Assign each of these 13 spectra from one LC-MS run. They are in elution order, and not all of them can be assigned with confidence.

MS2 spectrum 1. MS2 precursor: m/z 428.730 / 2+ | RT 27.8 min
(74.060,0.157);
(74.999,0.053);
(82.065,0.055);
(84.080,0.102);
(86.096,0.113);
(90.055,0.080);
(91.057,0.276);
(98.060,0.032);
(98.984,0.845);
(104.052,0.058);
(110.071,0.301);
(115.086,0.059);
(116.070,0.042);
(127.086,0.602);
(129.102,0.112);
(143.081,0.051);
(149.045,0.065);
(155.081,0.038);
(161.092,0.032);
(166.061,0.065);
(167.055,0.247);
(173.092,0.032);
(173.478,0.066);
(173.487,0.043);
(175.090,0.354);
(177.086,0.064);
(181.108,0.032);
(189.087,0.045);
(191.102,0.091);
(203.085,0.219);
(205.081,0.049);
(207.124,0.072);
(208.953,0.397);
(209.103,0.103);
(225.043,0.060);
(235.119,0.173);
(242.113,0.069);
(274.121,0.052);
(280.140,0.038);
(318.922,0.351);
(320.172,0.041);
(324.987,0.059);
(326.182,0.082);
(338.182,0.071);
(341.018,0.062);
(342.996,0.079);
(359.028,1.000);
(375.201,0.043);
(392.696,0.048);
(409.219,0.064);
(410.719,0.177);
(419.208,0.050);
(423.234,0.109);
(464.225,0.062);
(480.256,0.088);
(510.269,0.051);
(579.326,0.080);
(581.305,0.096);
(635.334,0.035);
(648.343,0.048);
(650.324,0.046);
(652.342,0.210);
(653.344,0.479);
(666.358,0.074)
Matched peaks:
110.071 → imm. H
74.060 → imm. T
86.096 → imm. L/I
191.102 → y2
480.256 → b5
90.055 → y1
579.326 → b6
666.358 → b7
338.182 → b3
409.219 → b4
648.343 → b7-H2O
375.201 → b8-H2O 2+
320.172 → b3-H2O
173.092 → y2-H2O
First choice: SLHAAVSTA [probable, 90%]
Molecular formula: C36H61N11O13
Calculated mass: 855.4450 Da
Matched intensity: 15%
Measured neutral mass: 855.445 Da
Order taken from the database: S1-H3
Likely co-fragmented peptide: AMAASPHAV (2+), giving b2 203.085, b3 274.121, y3 326.182, y4 423.234, y5 510.269, y6 581.305, y7 652.342

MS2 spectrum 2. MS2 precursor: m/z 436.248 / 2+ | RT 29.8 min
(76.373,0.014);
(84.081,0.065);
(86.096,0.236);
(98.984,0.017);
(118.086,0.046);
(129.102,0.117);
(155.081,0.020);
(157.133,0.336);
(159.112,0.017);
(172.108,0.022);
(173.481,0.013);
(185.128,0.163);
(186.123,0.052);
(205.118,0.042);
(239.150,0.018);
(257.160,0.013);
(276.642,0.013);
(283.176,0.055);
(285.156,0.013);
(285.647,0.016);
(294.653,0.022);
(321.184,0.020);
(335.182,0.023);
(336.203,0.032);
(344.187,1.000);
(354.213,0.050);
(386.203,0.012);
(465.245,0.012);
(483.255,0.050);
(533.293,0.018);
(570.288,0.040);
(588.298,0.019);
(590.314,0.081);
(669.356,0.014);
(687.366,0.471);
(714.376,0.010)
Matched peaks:
344.187 → y7 2+
687.366 → y7
157.133 → a2
86.096 → imm. L/I
185.128 → b2
590.314 → y6
84.081 → imm. K-NH3
283.176 → int PGK
186.123 → int GK
483.255 → int PGKAE
354.213 → int PGKA
118.086 → y1
205.118 → y2
570.288 → int PGKAES
335.182 → y7-H2O 2+
155.081 → int PG
533.293 → y5
669.356 → y7-H2O
257.160 → int GKA
386.203 → int GKAE
First choice: ALPGKAESV [probable, 95%]
Molecular formula: C38H66N10O13
Calculated mass: 870.4811 Da
Matched intensity: 88%
Measured neutral mass: 870.481 Da
Order taken from the database: A1-L2, K5-E7

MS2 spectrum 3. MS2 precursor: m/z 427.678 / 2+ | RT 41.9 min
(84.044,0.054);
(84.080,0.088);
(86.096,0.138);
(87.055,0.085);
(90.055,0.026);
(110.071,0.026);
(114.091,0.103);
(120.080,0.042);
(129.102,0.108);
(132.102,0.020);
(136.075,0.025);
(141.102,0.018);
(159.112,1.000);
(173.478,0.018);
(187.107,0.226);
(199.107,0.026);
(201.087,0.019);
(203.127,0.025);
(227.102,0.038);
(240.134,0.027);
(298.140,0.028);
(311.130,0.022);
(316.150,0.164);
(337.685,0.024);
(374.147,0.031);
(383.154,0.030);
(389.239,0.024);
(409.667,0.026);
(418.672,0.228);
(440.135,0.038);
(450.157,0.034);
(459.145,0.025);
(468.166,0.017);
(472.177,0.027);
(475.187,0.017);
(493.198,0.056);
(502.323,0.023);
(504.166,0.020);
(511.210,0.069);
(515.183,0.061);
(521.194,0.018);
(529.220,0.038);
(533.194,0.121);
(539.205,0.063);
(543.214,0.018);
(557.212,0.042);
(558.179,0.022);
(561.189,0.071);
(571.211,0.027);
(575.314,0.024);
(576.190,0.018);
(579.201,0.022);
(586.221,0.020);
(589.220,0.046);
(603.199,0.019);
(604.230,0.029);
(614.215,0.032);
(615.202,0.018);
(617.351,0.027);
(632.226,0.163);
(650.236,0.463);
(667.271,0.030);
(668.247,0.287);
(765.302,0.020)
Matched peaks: none
First choice: no reliable match
Measured neutral mass: 853.341 Da

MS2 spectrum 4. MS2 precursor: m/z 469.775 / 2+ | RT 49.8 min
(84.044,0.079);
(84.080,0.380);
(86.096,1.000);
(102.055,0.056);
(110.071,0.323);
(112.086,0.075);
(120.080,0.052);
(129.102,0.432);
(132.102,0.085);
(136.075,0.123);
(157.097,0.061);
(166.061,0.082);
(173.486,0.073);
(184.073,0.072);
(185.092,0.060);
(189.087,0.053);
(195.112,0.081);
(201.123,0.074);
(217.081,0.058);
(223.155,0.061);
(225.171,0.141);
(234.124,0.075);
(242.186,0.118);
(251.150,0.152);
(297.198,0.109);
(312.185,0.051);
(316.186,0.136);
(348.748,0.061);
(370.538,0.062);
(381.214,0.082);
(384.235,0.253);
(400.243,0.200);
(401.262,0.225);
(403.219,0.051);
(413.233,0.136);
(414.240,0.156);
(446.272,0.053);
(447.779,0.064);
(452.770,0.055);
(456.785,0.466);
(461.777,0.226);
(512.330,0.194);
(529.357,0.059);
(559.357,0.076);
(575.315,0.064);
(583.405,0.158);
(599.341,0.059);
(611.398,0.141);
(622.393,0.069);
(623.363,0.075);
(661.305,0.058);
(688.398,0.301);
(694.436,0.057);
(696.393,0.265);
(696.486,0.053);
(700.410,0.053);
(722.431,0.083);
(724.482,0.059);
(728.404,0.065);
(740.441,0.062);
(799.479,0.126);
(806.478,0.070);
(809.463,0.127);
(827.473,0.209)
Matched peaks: none
First choice: unknown
Measured neutral mass: 937.535 Da

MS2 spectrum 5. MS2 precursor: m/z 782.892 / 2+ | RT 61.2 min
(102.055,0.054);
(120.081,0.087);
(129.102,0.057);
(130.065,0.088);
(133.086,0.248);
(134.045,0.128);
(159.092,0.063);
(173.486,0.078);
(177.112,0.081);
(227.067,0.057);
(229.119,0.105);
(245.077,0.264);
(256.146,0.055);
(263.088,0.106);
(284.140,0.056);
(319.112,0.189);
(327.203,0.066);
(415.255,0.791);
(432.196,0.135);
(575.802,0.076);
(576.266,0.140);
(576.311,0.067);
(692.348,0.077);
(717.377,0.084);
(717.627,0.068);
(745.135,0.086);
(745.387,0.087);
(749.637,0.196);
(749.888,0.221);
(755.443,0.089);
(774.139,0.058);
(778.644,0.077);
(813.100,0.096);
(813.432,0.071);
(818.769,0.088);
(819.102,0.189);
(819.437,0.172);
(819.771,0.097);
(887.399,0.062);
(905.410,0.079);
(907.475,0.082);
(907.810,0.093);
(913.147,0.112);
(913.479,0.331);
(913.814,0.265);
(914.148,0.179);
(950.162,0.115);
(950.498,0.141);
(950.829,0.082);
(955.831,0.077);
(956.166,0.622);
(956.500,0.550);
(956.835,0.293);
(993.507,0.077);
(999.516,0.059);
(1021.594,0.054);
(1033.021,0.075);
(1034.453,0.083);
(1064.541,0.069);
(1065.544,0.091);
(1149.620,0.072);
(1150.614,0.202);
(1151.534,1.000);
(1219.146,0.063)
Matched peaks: none
First choice: not identified
Measured neutral mass: 1563.769 Da

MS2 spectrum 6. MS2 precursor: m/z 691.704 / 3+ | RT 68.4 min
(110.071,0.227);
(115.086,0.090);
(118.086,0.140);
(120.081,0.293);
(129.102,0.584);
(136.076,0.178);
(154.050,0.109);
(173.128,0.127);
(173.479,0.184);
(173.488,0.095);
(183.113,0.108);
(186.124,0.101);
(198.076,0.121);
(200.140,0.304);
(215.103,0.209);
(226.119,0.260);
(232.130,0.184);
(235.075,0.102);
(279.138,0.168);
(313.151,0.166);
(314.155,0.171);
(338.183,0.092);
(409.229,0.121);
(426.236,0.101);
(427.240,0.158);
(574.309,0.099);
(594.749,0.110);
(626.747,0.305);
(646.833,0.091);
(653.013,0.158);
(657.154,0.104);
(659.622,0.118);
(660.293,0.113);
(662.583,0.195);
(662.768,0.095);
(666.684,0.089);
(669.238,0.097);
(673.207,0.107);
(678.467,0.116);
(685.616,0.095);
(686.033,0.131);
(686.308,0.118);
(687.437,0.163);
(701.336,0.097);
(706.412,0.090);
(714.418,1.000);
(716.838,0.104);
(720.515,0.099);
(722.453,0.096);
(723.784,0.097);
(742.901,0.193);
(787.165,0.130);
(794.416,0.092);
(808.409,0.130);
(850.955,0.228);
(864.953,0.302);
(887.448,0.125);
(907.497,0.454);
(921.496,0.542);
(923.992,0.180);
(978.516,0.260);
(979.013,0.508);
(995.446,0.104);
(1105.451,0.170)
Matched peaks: none
First choice: no confident match
Measured neutral mass: 2072.090 Da

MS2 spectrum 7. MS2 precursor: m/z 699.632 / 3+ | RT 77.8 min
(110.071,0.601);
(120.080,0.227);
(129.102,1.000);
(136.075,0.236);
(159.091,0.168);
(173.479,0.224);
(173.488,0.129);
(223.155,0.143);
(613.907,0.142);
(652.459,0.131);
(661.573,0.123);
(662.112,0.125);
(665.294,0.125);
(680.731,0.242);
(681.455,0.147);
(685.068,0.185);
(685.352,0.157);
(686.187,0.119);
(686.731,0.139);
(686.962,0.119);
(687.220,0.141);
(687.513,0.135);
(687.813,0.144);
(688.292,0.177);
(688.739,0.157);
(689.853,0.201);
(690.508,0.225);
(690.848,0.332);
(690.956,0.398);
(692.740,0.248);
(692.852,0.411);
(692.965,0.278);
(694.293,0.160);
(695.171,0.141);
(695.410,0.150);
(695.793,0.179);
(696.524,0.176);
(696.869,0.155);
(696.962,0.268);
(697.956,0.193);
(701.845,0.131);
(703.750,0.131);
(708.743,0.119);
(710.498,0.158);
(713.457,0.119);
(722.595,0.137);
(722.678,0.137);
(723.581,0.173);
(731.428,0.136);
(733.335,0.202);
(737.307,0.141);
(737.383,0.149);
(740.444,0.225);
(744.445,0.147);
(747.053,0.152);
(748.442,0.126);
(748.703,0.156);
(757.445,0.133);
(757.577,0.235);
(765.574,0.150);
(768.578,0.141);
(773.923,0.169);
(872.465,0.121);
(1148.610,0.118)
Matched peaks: none
First choice: not identified
Measured neutral mass: 2095.874 Da

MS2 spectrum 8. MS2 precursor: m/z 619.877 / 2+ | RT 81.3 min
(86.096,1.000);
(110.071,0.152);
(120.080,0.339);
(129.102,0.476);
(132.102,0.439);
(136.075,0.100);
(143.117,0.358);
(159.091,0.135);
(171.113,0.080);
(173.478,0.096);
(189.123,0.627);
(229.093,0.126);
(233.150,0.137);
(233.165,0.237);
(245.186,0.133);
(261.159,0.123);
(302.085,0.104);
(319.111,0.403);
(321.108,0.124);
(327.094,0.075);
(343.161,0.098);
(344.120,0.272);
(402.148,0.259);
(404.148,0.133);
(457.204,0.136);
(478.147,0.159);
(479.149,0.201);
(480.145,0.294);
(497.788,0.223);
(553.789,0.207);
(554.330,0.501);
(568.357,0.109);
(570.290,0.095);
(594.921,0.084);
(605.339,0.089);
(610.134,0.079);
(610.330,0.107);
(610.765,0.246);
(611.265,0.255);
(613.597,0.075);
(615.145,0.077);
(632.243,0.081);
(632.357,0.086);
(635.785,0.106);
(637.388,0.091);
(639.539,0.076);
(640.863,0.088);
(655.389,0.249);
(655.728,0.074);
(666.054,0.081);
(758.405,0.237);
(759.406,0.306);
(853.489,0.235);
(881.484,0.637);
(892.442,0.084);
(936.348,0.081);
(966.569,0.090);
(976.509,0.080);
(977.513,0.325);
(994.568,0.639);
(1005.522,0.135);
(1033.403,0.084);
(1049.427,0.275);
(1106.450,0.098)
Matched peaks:
86.096 → imm. L/I
994.568 → b9
881.484 → b8
554.330 → b10 2+
132.102 → y1
655.389 → b6
853.489 → a8
497.788 → b9 2+
245.186 → y2
568.357 → b5
966.569 → a9
First choice: RLAQVSPELLL [probable, 95%]
Molecular formula: C56H99N15O16
Calculated mass: 1237.7394 Da
Matched intensity: 32%
Measured neutral mass: 1237.739 Da
Order taken from the database: R1-V5, P7-E8

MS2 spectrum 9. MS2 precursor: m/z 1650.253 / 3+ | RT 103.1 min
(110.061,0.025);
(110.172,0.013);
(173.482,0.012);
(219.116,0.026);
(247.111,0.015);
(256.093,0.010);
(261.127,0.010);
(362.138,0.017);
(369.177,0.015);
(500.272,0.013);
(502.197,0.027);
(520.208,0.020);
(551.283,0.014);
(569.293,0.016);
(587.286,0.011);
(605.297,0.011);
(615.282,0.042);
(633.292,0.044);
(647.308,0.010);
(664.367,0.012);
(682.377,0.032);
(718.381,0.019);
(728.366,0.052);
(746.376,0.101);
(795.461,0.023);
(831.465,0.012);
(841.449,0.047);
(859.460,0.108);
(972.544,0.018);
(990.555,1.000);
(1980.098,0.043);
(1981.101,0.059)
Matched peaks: none
First choice: unidentified
Measured neutral mass: 4947.737 Da

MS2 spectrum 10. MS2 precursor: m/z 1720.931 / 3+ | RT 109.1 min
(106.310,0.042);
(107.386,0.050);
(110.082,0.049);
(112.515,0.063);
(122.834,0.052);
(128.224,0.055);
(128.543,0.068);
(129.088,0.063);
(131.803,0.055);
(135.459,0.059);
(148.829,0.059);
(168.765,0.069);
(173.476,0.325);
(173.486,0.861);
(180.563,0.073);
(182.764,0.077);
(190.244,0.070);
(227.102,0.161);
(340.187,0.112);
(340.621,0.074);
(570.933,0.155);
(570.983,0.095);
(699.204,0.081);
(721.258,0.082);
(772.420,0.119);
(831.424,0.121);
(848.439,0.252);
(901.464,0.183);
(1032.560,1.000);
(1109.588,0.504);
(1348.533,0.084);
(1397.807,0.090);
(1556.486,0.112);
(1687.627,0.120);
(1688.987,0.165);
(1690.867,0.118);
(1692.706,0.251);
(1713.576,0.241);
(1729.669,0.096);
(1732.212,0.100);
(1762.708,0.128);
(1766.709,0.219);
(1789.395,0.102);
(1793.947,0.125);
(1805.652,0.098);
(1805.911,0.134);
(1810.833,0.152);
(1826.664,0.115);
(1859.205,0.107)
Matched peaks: none
First choice: no peptide assigned
Measured neutral mass: 5159.771 Da

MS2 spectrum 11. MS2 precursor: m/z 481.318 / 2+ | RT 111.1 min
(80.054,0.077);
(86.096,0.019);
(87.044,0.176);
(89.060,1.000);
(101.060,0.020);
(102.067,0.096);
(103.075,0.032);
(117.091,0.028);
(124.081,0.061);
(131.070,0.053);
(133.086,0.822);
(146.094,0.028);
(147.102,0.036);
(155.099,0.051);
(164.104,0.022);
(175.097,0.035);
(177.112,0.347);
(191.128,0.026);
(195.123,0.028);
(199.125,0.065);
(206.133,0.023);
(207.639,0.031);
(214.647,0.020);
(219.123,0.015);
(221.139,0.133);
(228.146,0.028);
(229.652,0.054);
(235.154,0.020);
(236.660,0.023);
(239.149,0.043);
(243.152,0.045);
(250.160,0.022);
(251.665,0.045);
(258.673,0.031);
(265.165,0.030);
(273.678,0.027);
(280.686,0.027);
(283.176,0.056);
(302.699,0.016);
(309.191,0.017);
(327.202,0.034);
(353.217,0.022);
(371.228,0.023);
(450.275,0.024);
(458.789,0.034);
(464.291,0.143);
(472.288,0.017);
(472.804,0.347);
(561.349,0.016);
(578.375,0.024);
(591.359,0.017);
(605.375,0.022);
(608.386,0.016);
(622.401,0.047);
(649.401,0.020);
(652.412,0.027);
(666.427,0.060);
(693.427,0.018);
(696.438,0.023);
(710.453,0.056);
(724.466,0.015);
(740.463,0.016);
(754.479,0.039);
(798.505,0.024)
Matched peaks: none
First choice: unassigned
Measured neutral mass: 960.621 Da

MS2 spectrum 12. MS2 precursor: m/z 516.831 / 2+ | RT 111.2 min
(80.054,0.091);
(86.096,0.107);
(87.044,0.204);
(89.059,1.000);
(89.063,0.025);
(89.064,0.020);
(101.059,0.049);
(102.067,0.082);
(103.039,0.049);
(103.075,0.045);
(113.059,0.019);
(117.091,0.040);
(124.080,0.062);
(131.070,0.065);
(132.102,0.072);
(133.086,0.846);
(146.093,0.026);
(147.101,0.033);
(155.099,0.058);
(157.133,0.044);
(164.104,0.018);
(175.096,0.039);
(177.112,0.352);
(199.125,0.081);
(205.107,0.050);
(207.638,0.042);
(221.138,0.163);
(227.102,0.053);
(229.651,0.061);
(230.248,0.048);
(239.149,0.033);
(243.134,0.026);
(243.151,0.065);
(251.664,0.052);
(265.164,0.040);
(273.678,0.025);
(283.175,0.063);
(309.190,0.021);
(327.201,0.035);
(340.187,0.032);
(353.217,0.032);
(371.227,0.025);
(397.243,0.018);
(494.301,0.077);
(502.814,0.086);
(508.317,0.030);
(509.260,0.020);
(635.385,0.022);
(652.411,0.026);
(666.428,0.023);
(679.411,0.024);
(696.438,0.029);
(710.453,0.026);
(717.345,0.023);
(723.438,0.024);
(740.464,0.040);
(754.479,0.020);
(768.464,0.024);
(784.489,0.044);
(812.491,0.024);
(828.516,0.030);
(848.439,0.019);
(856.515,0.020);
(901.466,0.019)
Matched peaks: none
First choice: not identified
Measured neutral mass: 1031.647 Da

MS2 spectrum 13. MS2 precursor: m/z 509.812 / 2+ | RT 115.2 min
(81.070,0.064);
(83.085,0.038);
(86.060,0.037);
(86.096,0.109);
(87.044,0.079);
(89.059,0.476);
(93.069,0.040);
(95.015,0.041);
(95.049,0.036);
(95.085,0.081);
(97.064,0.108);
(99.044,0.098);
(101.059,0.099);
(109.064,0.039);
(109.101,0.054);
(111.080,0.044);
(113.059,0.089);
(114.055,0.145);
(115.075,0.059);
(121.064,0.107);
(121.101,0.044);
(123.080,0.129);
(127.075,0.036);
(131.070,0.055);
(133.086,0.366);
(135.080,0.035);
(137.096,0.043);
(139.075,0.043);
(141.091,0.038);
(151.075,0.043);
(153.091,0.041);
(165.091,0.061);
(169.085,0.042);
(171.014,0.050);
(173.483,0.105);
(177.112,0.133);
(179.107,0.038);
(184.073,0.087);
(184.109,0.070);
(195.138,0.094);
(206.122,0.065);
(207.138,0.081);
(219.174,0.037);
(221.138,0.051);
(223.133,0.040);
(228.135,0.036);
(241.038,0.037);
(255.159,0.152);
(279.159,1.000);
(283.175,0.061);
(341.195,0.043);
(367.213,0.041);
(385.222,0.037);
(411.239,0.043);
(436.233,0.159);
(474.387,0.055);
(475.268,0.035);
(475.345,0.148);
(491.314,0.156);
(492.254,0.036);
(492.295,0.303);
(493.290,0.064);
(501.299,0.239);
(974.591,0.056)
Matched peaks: none
First choice: unknown
Measured neutral mass: 1017.609 Da

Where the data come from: Origin (species): Homo sapiens. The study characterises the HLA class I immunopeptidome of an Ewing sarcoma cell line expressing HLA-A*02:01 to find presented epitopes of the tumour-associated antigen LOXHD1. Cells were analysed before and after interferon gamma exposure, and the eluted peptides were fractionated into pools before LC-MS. Recorded for this sample: run type: fraction series; strain: SK-N-MC expressing HLA-A*02:01; material: cells; health: Ewing sarcoma; treatment: interferon gamma; dose: 100 IU/mL; time: 24 h; extract: HLA class I peptides (bb7.2 immunoprecipitation); fraction: 10. No protease digestion was performed before the peptides were measured. Spectra were recorded on Orbitrap Fusion using HCD fragmentation.